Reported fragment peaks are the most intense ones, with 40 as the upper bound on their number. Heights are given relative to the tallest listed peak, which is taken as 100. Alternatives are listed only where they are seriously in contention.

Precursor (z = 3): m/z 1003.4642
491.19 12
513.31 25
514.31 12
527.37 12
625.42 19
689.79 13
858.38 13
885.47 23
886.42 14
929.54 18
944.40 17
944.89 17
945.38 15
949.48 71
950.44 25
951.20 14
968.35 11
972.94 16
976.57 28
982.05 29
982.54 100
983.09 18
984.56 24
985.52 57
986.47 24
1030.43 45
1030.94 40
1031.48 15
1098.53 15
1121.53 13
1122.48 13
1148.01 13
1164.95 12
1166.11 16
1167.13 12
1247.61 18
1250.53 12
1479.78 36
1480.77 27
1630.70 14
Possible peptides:
  GTYDDYVEGLRVFDKEGN[Deamidated]GTVM[Oxidation]GAELR, probability 90%
PTMs: deamidation on N18 and oxidation on M22
Intensity explained: 43%
Bond coverage: 9 of 26
Neutral mass: 3007.371 Da
Ion assignments:
* 527.37 = y5-H2O
* 689.79 = y13++
* 858.38 = y23+++
* 944.40 = b16++
* 949.48 = y9
* 950.44 = y9 isotope
* 972.94 = b17++
* 982.54 = b9-H2O
* 984.56 = y26+++
* 1030.43 = b18++
* 1098.53 = y20++
* 1121.53 = y11
* 1148.01 = y21++
* 1250.53 = y12
* 1630.70 = b14

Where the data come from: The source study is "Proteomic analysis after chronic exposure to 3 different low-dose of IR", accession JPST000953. Recorded for this sample: organism: Oryzias latipes; material: whole body. enzyme=trypsin. Fragment masses are of low resolution, good to about 0.5 m/z.